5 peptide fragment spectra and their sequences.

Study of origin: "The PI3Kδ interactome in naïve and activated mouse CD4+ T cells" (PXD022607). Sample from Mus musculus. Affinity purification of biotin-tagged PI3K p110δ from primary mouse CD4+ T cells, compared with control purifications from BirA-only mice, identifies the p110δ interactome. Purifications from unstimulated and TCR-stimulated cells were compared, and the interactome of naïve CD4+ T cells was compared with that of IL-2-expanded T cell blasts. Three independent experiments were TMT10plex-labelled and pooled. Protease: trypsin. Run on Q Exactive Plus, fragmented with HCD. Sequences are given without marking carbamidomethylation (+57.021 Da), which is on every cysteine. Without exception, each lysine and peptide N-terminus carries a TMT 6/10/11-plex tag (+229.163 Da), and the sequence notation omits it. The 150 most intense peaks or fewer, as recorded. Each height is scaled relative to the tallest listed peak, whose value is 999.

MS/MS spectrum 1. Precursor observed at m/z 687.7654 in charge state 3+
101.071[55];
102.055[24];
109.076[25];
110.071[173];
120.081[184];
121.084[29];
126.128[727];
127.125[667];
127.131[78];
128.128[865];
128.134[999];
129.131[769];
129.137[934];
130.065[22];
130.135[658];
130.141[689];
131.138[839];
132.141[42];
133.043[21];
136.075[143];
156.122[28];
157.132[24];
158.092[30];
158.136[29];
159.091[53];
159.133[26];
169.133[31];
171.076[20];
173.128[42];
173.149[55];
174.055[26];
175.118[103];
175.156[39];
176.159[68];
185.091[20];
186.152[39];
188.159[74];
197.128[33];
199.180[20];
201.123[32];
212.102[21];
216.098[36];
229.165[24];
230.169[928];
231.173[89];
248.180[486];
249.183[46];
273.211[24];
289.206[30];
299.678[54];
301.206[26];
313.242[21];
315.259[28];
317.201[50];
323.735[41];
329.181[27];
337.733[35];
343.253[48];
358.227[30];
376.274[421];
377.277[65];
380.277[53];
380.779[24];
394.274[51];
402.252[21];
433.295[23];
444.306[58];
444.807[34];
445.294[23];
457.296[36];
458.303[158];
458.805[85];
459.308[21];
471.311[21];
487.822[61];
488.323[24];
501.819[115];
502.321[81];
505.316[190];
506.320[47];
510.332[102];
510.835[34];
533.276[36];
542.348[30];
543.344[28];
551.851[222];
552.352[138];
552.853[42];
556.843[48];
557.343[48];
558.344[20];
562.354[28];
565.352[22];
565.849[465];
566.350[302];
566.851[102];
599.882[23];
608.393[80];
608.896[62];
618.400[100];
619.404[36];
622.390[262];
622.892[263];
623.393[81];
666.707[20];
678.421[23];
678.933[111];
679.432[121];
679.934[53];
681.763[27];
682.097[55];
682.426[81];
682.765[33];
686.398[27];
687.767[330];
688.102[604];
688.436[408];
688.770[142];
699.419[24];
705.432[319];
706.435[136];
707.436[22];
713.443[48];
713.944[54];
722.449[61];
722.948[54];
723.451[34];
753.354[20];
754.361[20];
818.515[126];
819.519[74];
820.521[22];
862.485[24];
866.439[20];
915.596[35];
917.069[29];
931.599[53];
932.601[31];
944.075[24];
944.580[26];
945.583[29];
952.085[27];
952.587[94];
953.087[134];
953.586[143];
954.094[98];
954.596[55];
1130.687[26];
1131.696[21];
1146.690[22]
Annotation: 101.071 imm. Q, 102.055 imm. E, 126.128 reporter ion, 127.125 reporter ion, 127.131 reporter ion, 128.128 reporter ion, 128.134 reporter ion, 129.131 reporter ion, 129.137 reporter ion, 130.135 reporter ion, 130.141 reporter ion, 131.138 reporter ion, 132.141 reporter ion iso1, 230.169 whole tag, 231.173 whole tag iso1, 289.206 a1, 317.201 b1, 329.181 int(LQS), 337.733 b2^2, 376.274 y1, 377.277 y1 iso1, 394.274 b3^2, 457.296 y6-18^2, 458.303 b4^2, 458.805 b4^2 iso1, 459.308 b4^2 iso2, 501.819 b5^2, 502.321 b5^2 iso1, 505.316 y2, 506.320 y2 iso1, 556.843 b6-18^2, 557.343 b6-18^2 iso1, 565.849 b6^2, 566.350 b6^2 iso1, 566.851 b6^2 iso2, 618.400 y3, 619.404 y3 iso1, 622.390 b7^2, 622.892 b7^2 iso1, 623.393 b7^2 iso2, 678.933 b8^2, 679.432 b8^2 iso1, 679.934 b8^2 iso2, 681.763 prec-18^3, 682.097 prec-17^3, 682.426 prec-17^3 iso1, 682.765 prec-17^3 iso2, 687.767 prec^3, 688.102 prec^3 iso1, 688.436 prec^3 iso2, 688.770 prec^3 iso3, 705.432 y4, 706.435 y4 iso1, 707.436 y4 iso2, 713.443 b9-18^2, 713.944 b9-18^2 iso1, 722.449 b9^2, 722.948 b9^2 iso1, 723.451 b9^2 iso2, 818.515 y5, 819.519 y5 iso1, 820.521 y5 iso2, 915.596 b4, 931.599 y6, 932.601 y6 iso1, 1130.687 b6, 1131.696 b6 iso1, 1146.690 y8
Call: SKLQSQLLSLEK (high, 99%)
Mods: only the fixed ones; Precursor error: -3.4 ppm; Intensity explained: 77%; Source protein: Dynamin-2 (Dnm2, P39054); Organism: Mus musculus

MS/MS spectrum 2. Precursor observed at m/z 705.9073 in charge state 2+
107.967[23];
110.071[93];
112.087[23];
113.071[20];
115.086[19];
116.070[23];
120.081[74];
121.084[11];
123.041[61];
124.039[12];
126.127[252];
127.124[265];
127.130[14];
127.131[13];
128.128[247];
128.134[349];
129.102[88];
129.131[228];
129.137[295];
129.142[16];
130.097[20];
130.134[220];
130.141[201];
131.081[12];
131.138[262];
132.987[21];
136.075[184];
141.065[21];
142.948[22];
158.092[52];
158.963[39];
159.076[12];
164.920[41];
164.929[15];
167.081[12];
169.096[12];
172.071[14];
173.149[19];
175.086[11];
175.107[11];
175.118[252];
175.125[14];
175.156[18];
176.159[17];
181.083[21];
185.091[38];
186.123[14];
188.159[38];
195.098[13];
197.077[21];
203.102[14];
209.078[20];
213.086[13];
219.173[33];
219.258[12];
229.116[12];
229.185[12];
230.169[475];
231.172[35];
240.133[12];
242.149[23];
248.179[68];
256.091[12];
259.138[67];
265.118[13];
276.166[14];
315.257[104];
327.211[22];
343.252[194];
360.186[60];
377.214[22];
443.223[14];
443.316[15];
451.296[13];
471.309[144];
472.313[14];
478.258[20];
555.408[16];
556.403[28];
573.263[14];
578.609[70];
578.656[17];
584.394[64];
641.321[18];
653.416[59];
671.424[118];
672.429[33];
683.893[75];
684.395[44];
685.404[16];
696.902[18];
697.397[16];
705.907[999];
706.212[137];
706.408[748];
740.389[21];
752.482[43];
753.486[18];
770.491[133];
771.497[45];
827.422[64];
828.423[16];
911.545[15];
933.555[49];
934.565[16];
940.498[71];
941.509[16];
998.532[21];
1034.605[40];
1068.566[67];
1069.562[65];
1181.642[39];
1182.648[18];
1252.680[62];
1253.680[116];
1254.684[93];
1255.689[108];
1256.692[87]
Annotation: 112.087 imm. R-17, 126.127 reporter ion, 127.124 reporter ion, 127.130 reporter ion, 127.131 reporter ion, 128.128 reporter ion, 128.134 reporter ion, 129.131 reporter ion, 129.137 reporter ion, 129.142 reporter ion, 130.134 reporter ion, 130.141 reporter ion, 131.138 reporter ion, 136.075 imm. Y, 158.092 y1-17, 175.107 int(TT-28), 175.118 y1, 185.091 int(TT-18), 203.102 int(TT), 230.169 whole tag, 231.172 whole tag iso1, 242.149 int(QL), 259.138 y2-17, 265.118 int(YT), 276.166 y2, 315.257 a1, 343.252 b1, 360.186 y3-17, 377.214 y3, 443.316 a2, 471.309 b2, 472.313 b2 iso1, 478.258 y4, 556.403 a3, 584.394 b3, 641.321 y5, 653.416 b4-18, 671.424 b4, 672.429 b4 iso1, 696.902 prec-18^2, 705.907 prec^2, 706.408 prec^2 iso1, 740.389 y6, 752.482 b5-18, 753.486 b5-18 iso1, 770.491 b5, 771.497 b5 iso1, 827.422 y7, 828.423 y7 iso1, 933.555 b6, 934.565 b6 iso1, 940.498 y8, 941.509 y8 iso1, 1034.605 b7, 1068.566 y9, 1069.562 y9 iso1
Call: LQLSVYTTTR (high, 99%)
Mods: only the fixed ones; Precursor error: -5.7 ppm; Intensity explained: 77%; Source protein: Lipid scramblase CLPTM1L (Clptm1l, Q8BXA5); Organism: Mus musculus

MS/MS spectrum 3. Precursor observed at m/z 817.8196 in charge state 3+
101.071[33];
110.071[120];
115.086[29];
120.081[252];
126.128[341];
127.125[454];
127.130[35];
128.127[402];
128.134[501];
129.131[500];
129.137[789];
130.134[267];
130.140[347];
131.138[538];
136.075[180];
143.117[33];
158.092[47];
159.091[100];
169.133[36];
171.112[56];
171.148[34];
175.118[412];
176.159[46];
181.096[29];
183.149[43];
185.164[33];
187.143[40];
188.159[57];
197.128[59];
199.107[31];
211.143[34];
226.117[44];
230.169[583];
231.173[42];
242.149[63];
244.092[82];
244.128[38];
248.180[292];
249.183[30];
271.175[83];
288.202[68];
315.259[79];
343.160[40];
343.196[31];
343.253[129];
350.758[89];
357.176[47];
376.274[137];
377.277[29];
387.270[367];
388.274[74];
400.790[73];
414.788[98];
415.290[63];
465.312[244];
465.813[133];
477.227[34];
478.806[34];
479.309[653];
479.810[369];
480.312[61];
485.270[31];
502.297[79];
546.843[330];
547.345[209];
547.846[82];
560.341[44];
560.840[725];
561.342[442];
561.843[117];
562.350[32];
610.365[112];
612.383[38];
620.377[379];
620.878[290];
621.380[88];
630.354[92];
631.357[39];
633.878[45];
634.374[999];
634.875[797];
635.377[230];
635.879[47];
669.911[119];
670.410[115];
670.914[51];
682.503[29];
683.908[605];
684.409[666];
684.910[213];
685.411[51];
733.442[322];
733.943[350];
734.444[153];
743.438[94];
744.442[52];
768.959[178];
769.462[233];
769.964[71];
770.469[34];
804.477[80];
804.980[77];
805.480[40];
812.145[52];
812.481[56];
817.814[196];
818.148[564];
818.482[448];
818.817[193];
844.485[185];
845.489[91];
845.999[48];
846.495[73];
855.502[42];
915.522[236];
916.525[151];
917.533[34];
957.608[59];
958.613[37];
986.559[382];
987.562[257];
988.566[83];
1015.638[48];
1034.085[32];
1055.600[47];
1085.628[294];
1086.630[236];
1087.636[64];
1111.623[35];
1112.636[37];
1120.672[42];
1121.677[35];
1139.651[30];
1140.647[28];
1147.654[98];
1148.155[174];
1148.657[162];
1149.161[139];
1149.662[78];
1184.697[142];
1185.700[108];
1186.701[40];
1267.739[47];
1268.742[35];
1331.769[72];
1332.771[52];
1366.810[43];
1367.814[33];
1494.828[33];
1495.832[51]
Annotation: 101.071 imm. Q, 120.081 imm. F, 126.128 reporter ion, 127.125 reporter ion, 127.130 reporter ion, 128.127 reporter ion, 128.134 reporter ion, 129.131 reporter ion, 129.137 reporter ion, 130.134 reporter ion, 130.140 reporter ion, 131.138 reporter ion, 136.075 imm. Y, 143.117 int(VA-28), 158.092 y1-17, 171.112 int(VA), 175.118 y1, 226.117 int(AAT-18), 230.169 whole tag, 231.173 whole tag iso1, 242.149 int(LQ), 244.092 int(QD), 244.128 int(AAT), 271.175 y2-17, 288.202 y2, 315.259 a1, 343.160 int(QDV), 343.196 int(TLQ), 343.253 b1, 350.758 b2^2, 357.176 int(LQD), 387.270 y3, 388.274 y3 iso1, 414.788 b3^2, 415.290 b3^2 iso1, 479.309 b4^2, 479.810 b4^2 iso1, 480.312 b4^2 iso2, 485.270 y4-17, 502.297 y4, 560.840 b5^2, 561.342 b5^2 iso1, 561.843 b5^2 iso2, 562.350 b5^2 iso3, 630.354 y5, 631.357 y5 iso1, 634.374 b6^2, 634.875 b6^2 iso1, 635.377 b6^2 iso2, 635.879 b6^2 iso3, 682.503 b2-18, 683.908 b7^2, 684.409 b7^2 iso1, 684.910 b7^2 iso2, 685.411 b7^2 iso3, 733.442 b8^2, 733.943 b8^2 iso1, 734.444 b8^2 iso2, 743.438 y6, 744.442 y6 iso1, 768.959 b9^2, 769.462 b9^2 iso1, 769.964 b9^2 iso2, 770.469 b9^2 iso3, 804.477 b10^2, 804.980 b10^2 iso1, 805.480 b10^2 iso2, 812.145 prec-17^3, 812.481 prec-17^3 iso1, 817.814 prec^3, 844.485 y7, 845.489 y7 iso1, 846.495 y7 iso2, 915.522 y8, 916.525 y8 iso1, 917.533 y8 iso2, 957.608 b4, 958.613 b4 iso1, 986.559 y9, 987.562 y9 iso1, 988.566 y9 iso2, 1085.628 y10, 1086.630 y10 iso1, 1087.636 y10 iso2, 1120.672 b5, 1121.677 b5 iso1, 1184.697 y11, 1185.700 y11 iso1, 1186.701 y11 iso2, 1267.739 b6, 1268.742 b6 iso1, 1331.769 y12, 1332.771 y12 iso1, 1366.810 b7, 1367.814 b7 iso1, 1494.828 y13, 1495.832 y13 iso1
Call: LKQEYFVVAATLQDVIR (fairly high, 90%)
Mods: only the fixed ones; Precursor error: +2.7 ppm; Intensity explained: 76%; Source protein: Glycogen phosphorylase, liver form (Pygl, Q9ET01); Organism: Mus musculus

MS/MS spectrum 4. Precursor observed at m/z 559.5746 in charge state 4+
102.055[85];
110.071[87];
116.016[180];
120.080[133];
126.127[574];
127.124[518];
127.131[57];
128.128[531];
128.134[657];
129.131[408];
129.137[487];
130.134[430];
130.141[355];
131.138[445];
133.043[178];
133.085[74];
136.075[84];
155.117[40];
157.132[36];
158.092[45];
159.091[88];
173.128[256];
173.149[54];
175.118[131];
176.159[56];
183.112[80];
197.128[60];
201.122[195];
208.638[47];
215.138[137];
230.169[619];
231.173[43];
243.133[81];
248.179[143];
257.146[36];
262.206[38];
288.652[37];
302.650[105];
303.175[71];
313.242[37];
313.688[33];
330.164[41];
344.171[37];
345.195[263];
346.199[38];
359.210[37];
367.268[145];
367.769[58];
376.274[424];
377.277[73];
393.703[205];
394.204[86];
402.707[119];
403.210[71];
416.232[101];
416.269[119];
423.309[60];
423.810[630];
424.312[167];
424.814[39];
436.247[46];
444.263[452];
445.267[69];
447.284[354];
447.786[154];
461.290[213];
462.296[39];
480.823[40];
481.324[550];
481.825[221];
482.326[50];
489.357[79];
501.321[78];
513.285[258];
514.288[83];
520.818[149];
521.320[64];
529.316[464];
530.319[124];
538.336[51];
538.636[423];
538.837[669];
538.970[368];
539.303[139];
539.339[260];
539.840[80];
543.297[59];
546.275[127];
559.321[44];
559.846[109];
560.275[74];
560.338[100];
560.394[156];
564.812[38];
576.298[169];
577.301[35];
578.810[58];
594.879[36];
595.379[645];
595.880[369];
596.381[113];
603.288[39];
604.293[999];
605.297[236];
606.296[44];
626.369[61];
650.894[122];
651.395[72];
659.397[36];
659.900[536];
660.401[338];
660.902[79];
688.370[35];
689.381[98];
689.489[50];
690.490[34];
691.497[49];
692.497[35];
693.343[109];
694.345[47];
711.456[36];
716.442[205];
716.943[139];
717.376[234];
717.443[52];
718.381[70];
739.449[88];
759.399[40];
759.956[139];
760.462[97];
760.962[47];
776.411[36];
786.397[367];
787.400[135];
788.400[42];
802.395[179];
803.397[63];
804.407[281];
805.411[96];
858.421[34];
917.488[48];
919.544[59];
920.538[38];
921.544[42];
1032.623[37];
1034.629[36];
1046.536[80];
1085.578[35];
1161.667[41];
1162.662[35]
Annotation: 102.055 imm. E, 126.127 reporter ion, 127.124 reporter ion, 127.131 reporter ion, 128.128 reporter ion, 128.134 reporter ion, 129.131 reporter ion, 129.137 reporter ion, 130.134 reporter ion, 130.141 reporter ion, 131.138 reporter ion, 133.043 imm. C(cam), 173.128 int(IS-28), 183.112 int(IS-18), 201.122 int(IS), 215.138 int(LE-28), 230.169 whole tag, 231.173 whole tag iso1, 243.133 int(LE), 330.164 int(SLE), 345.195 b1, 346.199 b1 iso1, 367.268 y2^2, 367.769 y2^2 iso1, 376.274 y1, 377.277 y1 iso1, 416.269 a2, 423.810 y3^2, 424.312 y3^2 iso1, 424.814 y3^2 iso2, 444.263 b2, 445.267 b2 iso1, 481.324 y4^2, 481.825 y4^2 iso1, 482.326 y4^2 iso2, 538.837 y5^2, 539.339 y5^2 iso1, 539.840 y5^2 iso2, 576.298 a3, 577.301 a3 iso1, 595.379 y6^2, 595.880 y6^2 iso1, 596.381 y6^2 iso2, 604.293 b3, 605.297 b3 iso1, 606.296 b3 iso2, 650.894 y7-18^2, 651.395 y7-18^2 iso1, 659.900 y7^2, 660.401 y7^2 iso1, 660.902 y7^2 iso2, 689.381 a4, 716.442 y8^2, 716.943 y8^2 iso1, 717.376 b4, 717.443 y8^2 iso2, 718.381 b4 iso1, 759.956 y9^2, 760.462 y9^2 iso1, 760.962 y9^2 iso2, 776.411 a5, 786.397 b5-18, 787.400 b5-18 iso1, 788.400 b5-18 iso2, 804.407 b5, 805.411 b5 iso1, 917.488 b6, 1046.536 b7
Call: DVCISLEIDDLKK (high, 99%)
Mods: only the fixed ones; Precursor error: -4.8 ppm; Intensity explained: 69%

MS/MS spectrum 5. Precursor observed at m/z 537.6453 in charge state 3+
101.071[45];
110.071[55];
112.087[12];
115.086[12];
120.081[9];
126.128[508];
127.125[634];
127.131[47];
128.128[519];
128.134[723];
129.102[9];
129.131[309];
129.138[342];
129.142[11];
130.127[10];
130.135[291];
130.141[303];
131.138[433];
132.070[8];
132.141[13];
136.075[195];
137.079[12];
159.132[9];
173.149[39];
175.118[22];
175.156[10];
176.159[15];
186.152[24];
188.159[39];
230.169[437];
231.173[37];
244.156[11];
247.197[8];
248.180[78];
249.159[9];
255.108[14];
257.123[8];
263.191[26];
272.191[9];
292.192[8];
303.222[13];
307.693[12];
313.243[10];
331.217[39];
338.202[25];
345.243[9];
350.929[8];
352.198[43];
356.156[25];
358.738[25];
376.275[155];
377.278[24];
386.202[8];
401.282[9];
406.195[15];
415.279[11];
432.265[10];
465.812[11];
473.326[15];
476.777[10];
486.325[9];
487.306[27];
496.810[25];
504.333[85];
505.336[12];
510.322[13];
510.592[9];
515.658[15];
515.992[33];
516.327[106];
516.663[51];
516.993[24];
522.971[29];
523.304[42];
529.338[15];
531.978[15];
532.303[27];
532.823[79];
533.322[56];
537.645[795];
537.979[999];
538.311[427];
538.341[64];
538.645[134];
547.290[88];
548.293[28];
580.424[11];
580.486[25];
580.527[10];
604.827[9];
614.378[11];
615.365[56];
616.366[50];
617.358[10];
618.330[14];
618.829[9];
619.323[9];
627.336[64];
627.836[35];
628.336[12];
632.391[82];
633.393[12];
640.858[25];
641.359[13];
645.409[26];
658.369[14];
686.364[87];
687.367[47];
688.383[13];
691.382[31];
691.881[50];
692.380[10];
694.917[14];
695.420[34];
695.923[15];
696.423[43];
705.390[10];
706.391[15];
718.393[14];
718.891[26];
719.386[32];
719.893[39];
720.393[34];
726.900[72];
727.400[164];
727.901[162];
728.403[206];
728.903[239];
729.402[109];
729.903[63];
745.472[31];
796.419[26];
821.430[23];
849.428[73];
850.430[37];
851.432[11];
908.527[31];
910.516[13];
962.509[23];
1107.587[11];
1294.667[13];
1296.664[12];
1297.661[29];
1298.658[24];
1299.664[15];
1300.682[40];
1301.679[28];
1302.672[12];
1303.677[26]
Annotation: 101.071 imm. Q, 112.087 imm. R-17, 126.128 reporter ion, 127.125 reporter ion, 127.131 reporter ion, 128.128 reporter ion, 128.134 reporter ion, 129.131 reporter ion, 129.138 reporter ion, 129.142 reporter ion, 130.127 reporter ion, 130.135 reporter ion, 130.141 reporter ion, 131.138 reporter ion, 132.141 reporter ion iso1, 136.075 imm. Y, 137.079 imm. Y iso1, 230.169 whole tag, 231.173 whole tag iso1, 244.156 y2-17^2, 303.222 a1, 331.217 b1, 352.198 b4^2, 376.275 y1, 377.278 y1 iso1, 432.265 b2, 486.325 y2-18, 487.306 y2-17, 504.333 y2, 505.336 y2 iso1, 532.823 y6^2, 533.322 y6^2 iso1, 537.645 prec^3, 537.979 prec^3 iso1, 538.311 prec^3 iso2, 538.645 prec^3 iso3, 547.290 b3, 548.293 b3 iso1, 614.378 y3-18, 615.365 y3-17, 618.330 b8^2, 618.829 b8^2 iso1, 632.391 y3, 633.393 y3 iso1, 640.858 y8^2, 641.359 y8^2 iso1, 686.364 b4-17, 687.367 b4-17 iso1, 745.472 y4, 849.428 b5-17, 850.430 b5-17 iso1, 851.432 b5-17 iso2, 908.527 y5, 962.509 b6-17, 1107.587 b7
Call: TTDRYIQQK (high, 99%)
Mods: only the fixed ones; Precursor error: -3.3 ppm; Intensity explained: 74%; Source protein: Metastasis-associated protein MTA2 (Mta2, Q9R190); Organism: Mus musculus